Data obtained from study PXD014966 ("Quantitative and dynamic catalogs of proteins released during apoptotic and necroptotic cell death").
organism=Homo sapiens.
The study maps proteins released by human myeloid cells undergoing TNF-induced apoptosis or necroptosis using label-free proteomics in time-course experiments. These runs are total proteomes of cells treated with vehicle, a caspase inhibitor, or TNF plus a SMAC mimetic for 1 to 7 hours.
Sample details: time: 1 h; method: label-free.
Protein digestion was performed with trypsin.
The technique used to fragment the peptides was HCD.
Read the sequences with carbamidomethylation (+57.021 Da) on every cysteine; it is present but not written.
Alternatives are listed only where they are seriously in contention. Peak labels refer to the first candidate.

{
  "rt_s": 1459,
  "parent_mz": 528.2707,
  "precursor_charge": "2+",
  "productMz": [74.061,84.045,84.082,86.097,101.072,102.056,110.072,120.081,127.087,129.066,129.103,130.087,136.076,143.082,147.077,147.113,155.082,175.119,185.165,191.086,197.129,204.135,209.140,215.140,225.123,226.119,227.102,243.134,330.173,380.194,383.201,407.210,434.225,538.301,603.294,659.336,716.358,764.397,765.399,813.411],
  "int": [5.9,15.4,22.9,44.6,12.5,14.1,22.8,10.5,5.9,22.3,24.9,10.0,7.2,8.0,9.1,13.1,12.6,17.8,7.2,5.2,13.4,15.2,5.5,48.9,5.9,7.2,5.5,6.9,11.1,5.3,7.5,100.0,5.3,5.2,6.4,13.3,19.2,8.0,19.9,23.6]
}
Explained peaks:
- 147.113: y1 +K
- 204.135: y2 +G
- 434.225: y4 +TE
- 659.336: y6 +PQ
- 330.173: y6^2
- 716.358: y7 +G
- 813.411: y8 +P
- 407.210: y8^2
- 243.134: b2 +EL
- 129.103: y1-H2O
- 130.087: y1-NH3
- 225.123: b2-H2O
- 102.056: a1
- 215.140: a2
- 127.087: int PG-CO
- 155.082: int PG
- 226.119: int PQ
- 380.194: int PGPQ
- 74.061: Imm-T
- 84.045: Imm-E-H2O
- 84.082: Imm-K-NH3
- 86.097: Imm-L/I
- 101.072: Imm-Q
Sequence: ELPGPQTEGK
Reliability: 99%
Elemental formula: C45H74N12O17
Share of listed intensity explained: 71%
From protein: Phosphoprotein associated with glycosphingolipid-enriched microdomains 1 (PAG1, Q9NWQ8)
Protein positions: 212-221
Taxon: Homo sapiens
Neutral mass: 1054.527 Da